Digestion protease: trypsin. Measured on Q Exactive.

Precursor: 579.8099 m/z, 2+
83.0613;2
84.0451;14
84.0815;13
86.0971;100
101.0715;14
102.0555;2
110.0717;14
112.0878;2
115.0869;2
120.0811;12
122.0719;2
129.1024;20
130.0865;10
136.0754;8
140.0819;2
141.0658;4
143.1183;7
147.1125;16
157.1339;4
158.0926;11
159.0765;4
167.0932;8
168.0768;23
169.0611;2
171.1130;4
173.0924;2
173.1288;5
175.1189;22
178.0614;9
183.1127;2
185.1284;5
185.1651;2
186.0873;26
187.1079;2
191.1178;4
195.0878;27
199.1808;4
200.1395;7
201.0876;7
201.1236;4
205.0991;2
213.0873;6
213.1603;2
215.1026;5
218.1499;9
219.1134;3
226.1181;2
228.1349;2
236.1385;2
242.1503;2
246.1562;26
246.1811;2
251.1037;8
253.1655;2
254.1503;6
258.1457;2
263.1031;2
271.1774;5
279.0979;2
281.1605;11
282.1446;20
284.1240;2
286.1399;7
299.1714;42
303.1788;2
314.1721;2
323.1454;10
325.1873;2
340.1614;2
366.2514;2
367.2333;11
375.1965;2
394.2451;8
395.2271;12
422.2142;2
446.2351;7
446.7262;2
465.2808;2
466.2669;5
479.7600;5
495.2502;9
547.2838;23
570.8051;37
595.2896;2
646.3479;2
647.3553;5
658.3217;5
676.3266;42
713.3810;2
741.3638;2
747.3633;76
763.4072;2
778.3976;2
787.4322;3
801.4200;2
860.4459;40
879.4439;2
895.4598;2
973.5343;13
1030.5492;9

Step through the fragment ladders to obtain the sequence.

The precursor m/z of 579.8099 at charge 2+ translates to a neutral mass of 1157.605 Da.

y ions read from the C-terminal end; the starting point is water plus a proton (19.018):
y1 175.1189: +156.1011 = R
y2 246.1562: +71.0373 = A
y3 375.1965: +129.0403 = E
y4 446.2351: +71.0386 = A
y5 547.2838: +101.0487 = T
y6 676.3266: +129.0428 = E
y7 747.3633: +71.0367 = A
y8 860.4459: +113.0826 = L/I
y9 973.5343: +113.0884 = L/I
y10 1030.5492: +57.0149 = G
Delta mass, final y ion to intact peptide (MH+): 128.06 = Q

The b series goes from the N-terminus, and its starting value is a proton (1.007):
b2 186.0873: +185.0800 = tentatively A + N, or G + Q, order unknown
b3 299.1714: +113.0841 = L/I
b? 713.3810: +414.2096 = residues left unassigned

The peptide in the match is QGLLAETAEAR, at 1157.604 Da by calculation. These steps cannot tell L from I.

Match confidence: high, 99%
Labelled peaks:
y1	175.1189
y2	246.1562
y3	375.1965
y4	446.2351
y5	547.2838
y6	676.3266
y7	747.3633
y8	860.4459
y9	973.5343
y10	1030.5492
b2	186.0873
b3	299.1714
b7	713.3810
y6-H2O	658.3217
y8-NH3 2+	422.2142
b2-H2O	168.0768
b2-NH3	169.0611
b3-H2O	281.1605
b3-NH3	282.1446
b4-H2O	394.2451
b4-NH3	395.2271
b5-H2O	465.2808
b5-NH3	466.2669
b9-H2O	895.4598
a1	101.0715
a2	158.0926
a3	271.1774
prec-H2O 2+	570.8051
internal GL-CO	143.1183
internal LA-CO	157.1339
internal GL	171.1130
internal TA	173.0924
internal LA	185.1284
internal AE	201.0876
internal LAE	314.1721
imm(E-H2O)	84.0451
imm(L/I)	86.0971
imm(E)	102.0555
imm(R-NH3)	112.0878